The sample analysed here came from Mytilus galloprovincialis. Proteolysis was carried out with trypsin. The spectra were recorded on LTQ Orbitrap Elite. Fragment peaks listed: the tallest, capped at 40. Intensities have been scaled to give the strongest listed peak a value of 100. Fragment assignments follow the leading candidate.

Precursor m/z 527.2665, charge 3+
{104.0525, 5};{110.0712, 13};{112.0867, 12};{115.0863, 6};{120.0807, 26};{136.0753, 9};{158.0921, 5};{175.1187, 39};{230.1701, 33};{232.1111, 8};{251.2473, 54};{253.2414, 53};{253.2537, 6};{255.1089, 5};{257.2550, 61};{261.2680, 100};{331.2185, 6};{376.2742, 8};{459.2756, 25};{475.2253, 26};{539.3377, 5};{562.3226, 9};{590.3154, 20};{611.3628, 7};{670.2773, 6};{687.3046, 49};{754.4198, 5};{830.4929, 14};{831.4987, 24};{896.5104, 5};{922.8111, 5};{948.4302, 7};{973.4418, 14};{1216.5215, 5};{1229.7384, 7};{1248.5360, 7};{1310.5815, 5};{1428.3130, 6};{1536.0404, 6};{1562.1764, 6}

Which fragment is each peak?
687.3046: y6+, 175.1187: y1+, 230.1701: cleaved tag, 120.0807: imm. F, 475.2253: y4+, 459.2756: b2+, 590.3154: b3+, 973.4418: y8-NH3+, 112.0867: imm. R-NH3, 562.3226: a3+, 331.2185: b1+, 670.2773: y6-NH3+, 158.0921: y1-NH3+, 104.0525: imm. M

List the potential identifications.
[+229.1629]-TQMFRPDQGDR
Confidence in the match: 99%
Also possible: n/a

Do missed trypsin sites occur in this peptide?
It has none.

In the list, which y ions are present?
y1, y4 and y6.

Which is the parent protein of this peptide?
Collagen, type VI, alpha (MGAL_10B022863, A0A8B6H779), residues 2780 to 2790; it is shared, with other genes numbering 1.

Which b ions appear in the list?
b1, b2 and b3.